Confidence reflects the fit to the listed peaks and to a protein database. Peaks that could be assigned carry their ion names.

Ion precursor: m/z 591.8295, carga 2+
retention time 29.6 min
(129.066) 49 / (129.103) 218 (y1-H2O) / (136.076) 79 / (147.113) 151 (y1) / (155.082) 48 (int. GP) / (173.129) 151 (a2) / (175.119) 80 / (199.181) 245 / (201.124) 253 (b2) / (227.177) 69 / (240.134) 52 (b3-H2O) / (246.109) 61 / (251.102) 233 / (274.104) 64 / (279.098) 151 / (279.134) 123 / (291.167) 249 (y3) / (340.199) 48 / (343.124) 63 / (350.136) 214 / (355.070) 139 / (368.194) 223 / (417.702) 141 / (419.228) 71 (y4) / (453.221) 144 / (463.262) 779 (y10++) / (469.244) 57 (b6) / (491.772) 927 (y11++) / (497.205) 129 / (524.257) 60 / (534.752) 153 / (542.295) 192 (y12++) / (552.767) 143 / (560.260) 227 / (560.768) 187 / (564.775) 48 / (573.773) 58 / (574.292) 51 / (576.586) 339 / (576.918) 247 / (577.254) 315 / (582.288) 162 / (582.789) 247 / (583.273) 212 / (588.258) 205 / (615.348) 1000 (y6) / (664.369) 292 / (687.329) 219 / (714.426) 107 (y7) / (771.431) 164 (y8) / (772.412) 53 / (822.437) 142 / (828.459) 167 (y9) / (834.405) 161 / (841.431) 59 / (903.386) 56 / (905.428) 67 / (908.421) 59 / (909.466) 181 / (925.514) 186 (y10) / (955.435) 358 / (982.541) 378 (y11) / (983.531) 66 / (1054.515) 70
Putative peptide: VTGPGGVPVQGSK [99%]
Modified residues: none
Chemical formula: C51H87N15O17
Backbone bonds with an ion: 10 of 12
Precursor neutral mass: 1181.644 Da

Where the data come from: Source organism: Homo sapiens. Fragmentation mode: HCD.